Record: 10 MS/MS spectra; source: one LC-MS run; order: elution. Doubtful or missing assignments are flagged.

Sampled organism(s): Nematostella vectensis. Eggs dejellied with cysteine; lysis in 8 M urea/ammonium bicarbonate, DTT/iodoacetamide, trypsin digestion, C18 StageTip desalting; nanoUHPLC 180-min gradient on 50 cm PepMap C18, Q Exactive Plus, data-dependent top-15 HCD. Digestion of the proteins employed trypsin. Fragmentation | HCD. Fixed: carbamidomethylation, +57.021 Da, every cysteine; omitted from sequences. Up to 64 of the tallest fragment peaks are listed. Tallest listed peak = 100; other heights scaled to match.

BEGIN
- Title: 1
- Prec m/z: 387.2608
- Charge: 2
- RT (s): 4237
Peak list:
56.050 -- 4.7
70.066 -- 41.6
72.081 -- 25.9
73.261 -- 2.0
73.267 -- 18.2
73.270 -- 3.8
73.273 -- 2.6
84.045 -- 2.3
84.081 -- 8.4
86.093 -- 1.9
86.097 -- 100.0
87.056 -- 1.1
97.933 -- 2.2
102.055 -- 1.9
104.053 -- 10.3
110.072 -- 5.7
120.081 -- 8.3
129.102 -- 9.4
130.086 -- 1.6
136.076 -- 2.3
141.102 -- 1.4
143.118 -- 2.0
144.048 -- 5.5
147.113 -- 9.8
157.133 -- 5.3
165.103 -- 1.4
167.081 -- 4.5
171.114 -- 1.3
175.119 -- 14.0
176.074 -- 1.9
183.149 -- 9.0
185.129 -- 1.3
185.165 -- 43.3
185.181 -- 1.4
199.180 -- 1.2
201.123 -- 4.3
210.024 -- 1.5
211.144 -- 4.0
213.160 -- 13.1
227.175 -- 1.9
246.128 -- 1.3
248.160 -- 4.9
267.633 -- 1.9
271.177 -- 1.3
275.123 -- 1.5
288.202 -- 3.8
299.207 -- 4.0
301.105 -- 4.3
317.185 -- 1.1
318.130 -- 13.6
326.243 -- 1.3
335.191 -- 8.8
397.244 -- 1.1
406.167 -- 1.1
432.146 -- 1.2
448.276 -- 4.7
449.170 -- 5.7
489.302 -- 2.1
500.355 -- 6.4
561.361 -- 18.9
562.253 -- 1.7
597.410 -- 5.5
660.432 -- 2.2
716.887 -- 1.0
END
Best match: LVLLSTK
Match probability: 95%
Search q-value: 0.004
Order taken from the database: none
Interpreted peaks: 72.081: immonium V | 84.081: immonium K-NH3 | 86.097: immonium L/I | 129.102: y1-H2O | 130.086: y1-NH3 | 147.113: y1 | 185.165: a2 | 199.180: internal LL-CO | 201.123: internal LS | 213.160: b2 | 227.175: internal LL | 248.160: y2 | 317.185: y3-H2O | 326.243: b3 | 335.191: y3 | 448.276: y4 | 561.361: y5 | 660.432: y6

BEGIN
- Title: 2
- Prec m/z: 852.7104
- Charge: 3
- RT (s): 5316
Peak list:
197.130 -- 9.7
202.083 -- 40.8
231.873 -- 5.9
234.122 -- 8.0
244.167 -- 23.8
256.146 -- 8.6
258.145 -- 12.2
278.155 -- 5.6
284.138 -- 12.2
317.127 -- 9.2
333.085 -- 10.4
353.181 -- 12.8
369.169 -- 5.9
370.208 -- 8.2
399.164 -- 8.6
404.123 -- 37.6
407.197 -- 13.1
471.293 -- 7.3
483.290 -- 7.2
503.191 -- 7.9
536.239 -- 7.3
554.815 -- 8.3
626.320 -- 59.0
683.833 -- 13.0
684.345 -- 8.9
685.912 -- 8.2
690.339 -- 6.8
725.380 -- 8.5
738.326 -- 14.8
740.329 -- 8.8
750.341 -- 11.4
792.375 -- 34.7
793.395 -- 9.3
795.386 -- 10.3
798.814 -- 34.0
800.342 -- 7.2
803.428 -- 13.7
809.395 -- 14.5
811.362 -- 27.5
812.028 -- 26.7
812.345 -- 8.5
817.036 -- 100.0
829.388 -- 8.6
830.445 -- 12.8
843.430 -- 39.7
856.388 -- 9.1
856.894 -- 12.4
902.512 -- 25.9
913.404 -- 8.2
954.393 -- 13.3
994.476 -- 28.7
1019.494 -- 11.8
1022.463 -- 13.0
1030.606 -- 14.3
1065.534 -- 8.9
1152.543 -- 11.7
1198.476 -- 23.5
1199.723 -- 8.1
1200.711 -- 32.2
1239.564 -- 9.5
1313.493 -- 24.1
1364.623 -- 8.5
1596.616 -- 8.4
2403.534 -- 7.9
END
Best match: no reliable match

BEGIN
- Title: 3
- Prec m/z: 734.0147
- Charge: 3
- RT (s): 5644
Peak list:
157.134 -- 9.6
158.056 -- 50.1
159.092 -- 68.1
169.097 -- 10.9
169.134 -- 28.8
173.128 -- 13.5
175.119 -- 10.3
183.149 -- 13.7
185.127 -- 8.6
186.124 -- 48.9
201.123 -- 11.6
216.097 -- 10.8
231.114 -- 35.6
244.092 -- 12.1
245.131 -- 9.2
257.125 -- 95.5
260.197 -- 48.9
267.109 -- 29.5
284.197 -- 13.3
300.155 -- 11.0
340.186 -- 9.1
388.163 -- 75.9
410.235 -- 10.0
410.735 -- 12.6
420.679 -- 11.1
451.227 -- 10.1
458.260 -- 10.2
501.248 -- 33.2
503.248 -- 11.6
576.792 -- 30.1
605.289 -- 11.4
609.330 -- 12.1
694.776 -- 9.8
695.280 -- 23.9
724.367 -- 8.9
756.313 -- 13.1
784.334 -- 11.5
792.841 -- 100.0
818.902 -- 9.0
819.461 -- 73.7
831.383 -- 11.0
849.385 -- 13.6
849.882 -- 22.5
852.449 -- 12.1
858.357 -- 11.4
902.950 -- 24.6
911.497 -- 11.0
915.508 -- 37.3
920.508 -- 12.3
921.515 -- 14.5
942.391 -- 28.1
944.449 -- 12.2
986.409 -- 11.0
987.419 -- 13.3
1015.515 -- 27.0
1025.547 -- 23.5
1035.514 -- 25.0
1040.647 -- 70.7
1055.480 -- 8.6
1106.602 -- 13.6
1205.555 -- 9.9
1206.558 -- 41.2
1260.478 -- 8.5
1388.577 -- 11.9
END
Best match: unassigned

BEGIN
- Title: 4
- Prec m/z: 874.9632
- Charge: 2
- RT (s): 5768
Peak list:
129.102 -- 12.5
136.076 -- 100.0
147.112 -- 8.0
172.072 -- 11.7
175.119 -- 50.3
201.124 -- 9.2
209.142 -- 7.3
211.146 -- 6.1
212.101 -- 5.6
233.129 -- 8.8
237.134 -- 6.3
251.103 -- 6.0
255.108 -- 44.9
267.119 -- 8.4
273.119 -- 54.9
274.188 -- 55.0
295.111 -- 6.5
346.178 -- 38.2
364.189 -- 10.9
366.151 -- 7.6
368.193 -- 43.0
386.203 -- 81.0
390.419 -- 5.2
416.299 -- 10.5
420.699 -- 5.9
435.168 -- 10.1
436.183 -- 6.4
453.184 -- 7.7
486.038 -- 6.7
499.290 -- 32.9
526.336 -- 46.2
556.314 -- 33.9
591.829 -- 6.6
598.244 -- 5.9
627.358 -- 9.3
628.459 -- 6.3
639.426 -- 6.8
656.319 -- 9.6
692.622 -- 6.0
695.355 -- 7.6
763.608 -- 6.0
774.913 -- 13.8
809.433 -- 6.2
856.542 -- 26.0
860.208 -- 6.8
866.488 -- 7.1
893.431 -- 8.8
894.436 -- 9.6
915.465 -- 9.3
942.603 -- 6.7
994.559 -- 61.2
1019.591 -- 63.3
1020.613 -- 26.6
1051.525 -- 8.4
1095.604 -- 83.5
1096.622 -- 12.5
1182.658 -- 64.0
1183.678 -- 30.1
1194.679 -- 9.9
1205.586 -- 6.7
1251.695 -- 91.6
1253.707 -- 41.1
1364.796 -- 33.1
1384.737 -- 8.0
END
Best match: not identified

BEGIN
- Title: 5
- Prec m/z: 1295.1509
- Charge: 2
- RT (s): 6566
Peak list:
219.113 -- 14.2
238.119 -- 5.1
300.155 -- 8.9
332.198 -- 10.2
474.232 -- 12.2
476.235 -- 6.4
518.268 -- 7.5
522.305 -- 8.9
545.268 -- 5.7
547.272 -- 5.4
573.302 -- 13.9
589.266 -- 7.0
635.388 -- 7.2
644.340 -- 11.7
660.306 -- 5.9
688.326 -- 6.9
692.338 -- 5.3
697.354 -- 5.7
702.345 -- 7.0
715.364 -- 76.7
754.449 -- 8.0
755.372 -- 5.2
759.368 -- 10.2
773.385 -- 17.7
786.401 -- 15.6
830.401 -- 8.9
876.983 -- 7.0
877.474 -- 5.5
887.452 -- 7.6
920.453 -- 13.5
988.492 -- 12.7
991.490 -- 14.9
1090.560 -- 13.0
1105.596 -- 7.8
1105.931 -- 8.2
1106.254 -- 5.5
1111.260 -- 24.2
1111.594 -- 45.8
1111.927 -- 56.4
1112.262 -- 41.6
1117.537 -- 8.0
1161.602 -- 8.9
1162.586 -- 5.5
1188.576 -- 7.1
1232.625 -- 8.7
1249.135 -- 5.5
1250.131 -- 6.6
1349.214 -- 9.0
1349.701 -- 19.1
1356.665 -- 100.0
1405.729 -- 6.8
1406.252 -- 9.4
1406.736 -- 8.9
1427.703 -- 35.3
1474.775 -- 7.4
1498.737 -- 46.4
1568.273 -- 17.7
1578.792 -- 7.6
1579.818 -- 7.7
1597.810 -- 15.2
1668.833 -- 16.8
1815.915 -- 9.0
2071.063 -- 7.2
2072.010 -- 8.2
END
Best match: no peptide assigned

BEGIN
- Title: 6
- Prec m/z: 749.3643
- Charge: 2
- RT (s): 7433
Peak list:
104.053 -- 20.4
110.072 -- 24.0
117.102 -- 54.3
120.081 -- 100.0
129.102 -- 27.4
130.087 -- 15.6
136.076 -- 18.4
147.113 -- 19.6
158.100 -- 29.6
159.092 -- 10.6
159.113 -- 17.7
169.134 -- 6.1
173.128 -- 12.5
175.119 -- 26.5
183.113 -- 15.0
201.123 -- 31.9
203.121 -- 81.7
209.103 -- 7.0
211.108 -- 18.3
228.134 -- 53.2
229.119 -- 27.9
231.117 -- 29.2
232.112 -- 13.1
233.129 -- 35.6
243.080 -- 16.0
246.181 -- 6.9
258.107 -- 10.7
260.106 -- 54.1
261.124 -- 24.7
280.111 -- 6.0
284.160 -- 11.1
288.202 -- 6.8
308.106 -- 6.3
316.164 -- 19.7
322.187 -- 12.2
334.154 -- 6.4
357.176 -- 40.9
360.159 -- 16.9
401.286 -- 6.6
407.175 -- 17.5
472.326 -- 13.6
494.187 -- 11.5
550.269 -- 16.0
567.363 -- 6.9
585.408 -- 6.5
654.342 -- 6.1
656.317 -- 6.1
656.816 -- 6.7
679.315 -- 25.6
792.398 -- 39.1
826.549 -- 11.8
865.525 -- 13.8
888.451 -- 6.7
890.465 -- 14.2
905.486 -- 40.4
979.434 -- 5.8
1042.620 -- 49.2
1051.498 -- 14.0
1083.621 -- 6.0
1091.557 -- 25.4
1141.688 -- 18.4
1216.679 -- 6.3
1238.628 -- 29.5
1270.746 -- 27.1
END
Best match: VCFWLLENNFR
Match probability: 90%
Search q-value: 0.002
Order taken from the database: V1-C2
Interpreted peaks: 120.081: immonium F | 159.092: immonium W | 175.119: y1 | 232.112: a2 | 260.106: b2 | 322.187: y2 | 357.176: internal LEN | 407.175: b3 | 494.187: internal CFW | 550.269: y4 | 679.315: y5 | 792.398: y6 | 888.451: y7-NH3 | 905.486: y7 | 1091.557: y8 | 1238.628: y9

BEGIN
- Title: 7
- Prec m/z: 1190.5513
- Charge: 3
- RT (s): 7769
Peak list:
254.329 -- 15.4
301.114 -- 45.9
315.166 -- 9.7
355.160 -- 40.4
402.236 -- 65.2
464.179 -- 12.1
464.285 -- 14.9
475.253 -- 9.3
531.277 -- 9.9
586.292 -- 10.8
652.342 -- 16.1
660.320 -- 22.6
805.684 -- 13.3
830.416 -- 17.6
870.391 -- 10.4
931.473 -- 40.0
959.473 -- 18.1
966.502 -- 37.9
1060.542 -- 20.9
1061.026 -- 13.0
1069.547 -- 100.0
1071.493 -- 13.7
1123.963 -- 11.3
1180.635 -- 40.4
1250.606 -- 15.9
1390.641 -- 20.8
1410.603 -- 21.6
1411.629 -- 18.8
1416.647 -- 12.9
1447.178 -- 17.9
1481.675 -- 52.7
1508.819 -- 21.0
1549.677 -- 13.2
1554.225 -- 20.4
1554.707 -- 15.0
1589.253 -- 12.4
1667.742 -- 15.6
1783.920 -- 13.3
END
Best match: NGEYVDLFQQHSIQGWWACYQEGIEEPTGK
Match probability: 90%
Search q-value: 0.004
Order taken from the database: N1-E3, V5-W16, Y20-Q21, G23-I24, P27-K30
Interpreted peaks: 301.114: b3 | 402.236: y4 | 464.179: b4 | 475.253: internal VDLF | 531.277: y5 | 660.320: y6 | 830.416: y8 | 959.473: y9 | 1071.493: b18-H2O(2+) | 1250.606: y11 | 1410.603: y12 | 1481.675: y13 | 1667.742: y14

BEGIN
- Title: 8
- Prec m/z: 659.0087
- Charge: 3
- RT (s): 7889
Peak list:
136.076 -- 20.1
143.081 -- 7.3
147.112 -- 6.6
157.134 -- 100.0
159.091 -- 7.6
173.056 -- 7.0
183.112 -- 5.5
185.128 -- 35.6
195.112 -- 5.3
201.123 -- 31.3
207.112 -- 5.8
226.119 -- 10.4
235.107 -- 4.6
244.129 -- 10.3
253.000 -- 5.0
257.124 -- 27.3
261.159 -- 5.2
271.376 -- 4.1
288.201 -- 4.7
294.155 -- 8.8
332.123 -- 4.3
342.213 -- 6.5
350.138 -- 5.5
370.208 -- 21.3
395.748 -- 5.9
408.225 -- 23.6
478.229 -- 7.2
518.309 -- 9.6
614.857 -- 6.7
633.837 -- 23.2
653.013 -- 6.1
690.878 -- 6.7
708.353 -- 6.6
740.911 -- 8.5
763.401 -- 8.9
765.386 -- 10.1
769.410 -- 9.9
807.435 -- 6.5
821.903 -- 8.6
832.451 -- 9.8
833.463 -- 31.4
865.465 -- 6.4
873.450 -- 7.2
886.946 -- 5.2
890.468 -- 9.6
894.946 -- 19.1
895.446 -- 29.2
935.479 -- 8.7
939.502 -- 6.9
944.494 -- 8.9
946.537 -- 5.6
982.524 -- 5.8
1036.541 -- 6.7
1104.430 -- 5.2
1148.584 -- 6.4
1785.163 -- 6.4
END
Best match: no reliable match

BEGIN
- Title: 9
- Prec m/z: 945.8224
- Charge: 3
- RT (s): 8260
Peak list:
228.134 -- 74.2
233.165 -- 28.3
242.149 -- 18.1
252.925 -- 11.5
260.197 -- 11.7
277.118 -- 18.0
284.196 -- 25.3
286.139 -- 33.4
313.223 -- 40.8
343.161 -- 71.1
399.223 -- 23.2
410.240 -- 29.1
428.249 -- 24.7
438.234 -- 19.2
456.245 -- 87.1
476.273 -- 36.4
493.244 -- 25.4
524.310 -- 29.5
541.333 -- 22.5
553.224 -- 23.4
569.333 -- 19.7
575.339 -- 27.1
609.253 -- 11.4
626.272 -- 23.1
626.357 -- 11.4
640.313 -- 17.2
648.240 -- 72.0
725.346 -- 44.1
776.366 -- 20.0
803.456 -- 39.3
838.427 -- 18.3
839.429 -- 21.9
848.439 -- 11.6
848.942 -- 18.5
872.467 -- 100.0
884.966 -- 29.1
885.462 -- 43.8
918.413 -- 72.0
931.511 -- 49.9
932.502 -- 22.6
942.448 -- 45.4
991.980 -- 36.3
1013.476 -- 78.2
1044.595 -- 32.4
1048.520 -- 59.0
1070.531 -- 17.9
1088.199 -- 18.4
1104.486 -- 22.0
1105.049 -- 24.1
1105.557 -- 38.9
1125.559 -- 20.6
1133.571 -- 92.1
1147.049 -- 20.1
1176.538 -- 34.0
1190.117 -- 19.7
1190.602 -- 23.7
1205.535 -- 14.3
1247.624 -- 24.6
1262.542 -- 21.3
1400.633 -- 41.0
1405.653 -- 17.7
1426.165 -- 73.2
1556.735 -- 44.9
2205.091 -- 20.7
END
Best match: unknown

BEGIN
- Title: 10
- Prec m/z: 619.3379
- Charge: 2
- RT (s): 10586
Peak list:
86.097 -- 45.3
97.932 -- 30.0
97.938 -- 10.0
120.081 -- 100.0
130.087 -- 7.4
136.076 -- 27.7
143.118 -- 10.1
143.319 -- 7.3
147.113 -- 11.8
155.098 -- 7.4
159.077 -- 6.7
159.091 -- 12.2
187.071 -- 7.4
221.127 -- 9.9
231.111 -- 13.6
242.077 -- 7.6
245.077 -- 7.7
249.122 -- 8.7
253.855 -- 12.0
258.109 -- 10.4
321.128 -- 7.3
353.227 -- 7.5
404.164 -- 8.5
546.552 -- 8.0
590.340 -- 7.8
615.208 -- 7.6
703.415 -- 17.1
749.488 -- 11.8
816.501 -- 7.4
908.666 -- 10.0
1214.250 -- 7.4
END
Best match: [Acetyl]-MFTLLSGLWK
Match probability: 90%
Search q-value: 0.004
Order taken from the database: M1-F2, L5-W9
Interpreted peaks: 86.097: immonium L/I | 120.081: immonium F | 130.087: y1-NH3 | 147.113: y1 | 159.091: immonium W | 221.127: internal FT-CO | 231.111: internal FT-H2O | 249.122: internal FT | 321.128: b2 | 404.164: b3-H2O | 703.415: y6 | 816.501: y7